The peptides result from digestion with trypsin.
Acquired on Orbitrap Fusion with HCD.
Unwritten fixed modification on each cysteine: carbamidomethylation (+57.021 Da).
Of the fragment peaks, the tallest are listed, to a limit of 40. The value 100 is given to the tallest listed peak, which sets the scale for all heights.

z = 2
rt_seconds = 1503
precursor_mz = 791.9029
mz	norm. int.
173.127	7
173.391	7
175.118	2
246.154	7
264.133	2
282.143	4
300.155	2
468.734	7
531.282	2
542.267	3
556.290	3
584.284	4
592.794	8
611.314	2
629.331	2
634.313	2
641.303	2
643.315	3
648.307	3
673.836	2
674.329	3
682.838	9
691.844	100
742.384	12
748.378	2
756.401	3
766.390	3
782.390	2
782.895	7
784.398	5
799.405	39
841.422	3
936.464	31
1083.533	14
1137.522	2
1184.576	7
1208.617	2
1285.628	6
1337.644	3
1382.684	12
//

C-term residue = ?
R, arginine.

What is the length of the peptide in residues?
Residues: 15.

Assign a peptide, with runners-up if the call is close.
{"SLPTTFHGPNGVEAR": "very strong, 99%"}

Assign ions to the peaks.
691.844	y_13^2
799.405	y_8
936.464	y_9
1083.533	y_10
1382.684	y_13
742.384	y_7
682.838	y_13-H2O^2
592.794	y_11^2
173.127	a_2
468.734	y_9^2
1184.576	y_11
782.895	p-H2O^2
246.154	y_2
1285.628	y_12
784.398	b_7
584.284	y_11-NH3^2
282.143	internal-PTT-H2O
756.401	a_7
841.422	b_8
643.315	y_12^2
1337.644	b_13
766.390	b_7-H2O
542.267	y_10^2
748.378	y_14^2
1208.617	b_12
300.155	internal-PTT
634.313	y_12-H2O^2
641.303	internal-PTTFHG
531.282	y_5
629.331	b_6-H2O
782.390	y_8-NH3
175.118	y_1

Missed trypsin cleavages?
Zero missed sites.

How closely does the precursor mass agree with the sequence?
The deviation from the calculated m/z of 791.9023 is +0.8 ppm.